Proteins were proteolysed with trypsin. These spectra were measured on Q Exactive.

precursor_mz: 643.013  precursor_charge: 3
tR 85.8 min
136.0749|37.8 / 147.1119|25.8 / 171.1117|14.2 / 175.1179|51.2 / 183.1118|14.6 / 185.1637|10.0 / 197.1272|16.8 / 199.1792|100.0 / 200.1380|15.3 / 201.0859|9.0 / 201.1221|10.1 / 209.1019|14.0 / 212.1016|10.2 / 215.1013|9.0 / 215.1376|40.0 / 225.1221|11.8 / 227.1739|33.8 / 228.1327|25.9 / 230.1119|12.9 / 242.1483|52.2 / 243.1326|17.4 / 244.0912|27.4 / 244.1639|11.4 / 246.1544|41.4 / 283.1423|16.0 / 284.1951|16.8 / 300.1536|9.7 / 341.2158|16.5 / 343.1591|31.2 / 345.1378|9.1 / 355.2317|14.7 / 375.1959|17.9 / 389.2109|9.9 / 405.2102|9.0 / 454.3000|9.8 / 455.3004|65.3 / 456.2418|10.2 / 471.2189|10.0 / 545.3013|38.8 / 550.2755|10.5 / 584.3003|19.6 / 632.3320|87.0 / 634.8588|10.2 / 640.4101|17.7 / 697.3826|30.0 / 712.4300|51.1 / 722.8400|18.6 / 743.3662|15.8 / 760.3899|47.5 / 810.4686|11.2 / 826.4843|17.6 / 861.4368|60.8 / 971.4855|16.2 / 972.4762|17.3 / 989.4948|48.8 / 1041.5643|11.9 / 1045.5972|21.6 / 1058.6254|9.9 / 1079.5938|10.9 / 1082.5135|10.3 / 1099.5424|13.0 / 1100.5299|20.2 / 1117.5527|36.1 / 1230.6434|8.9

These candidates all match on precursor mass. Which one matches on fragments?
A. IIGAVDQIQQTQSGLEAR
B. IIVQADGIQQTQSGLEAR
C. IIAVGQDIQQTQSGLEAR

The answer is A. Matched ions (b and y): 16 for A, 14 for B and 14 for C.

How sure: very strong, 99%
Explained peaks: 171.1117 [internal IG] | 175.1179 [y1] | 199.1792 [a2] | 201.0859 [internal EA] | 212.1016 [internal QT-H2O] | 215.1013 [internal VD] | 215.1376 [internal LE-CO] | 225.1221 [internal LE-H2O] | 227.1739 [b2] | 228.1327 [internal GAV] | 230.1119 [internal QT] | 242.1483 [internal QI] | 243.1326 [internal LE] | 244.0912 [internal DQ] | 246.1544 [y2] | 284.1951 [b3] | 300.1536 [internal GLE] | 341.2158 [internal IGAV] | 343.1591 [internal VDQ] | 355.2317 [b4] | 375.1959 [y3] | 454.3000 [b5] | 456.2418 [internal VDQI] | 545.3013 [y5] | 550.2755 [y10-H2O++] | 632.3320 [y6] | 697.3826 [b7] | 743.3662 [y7-NH3] | 760.3899 [y7] | 810.4686 [b8] | 861.4368 [y8] | 971.4855 [y9-H2O] | 972.4762 [y9-NH3] | 989.4948 [y9] | 1099.5424 [y10-H2O] | 1100.5299 [y10-NH3] | 1117.5527 [y10] | 1230.6434 [y11]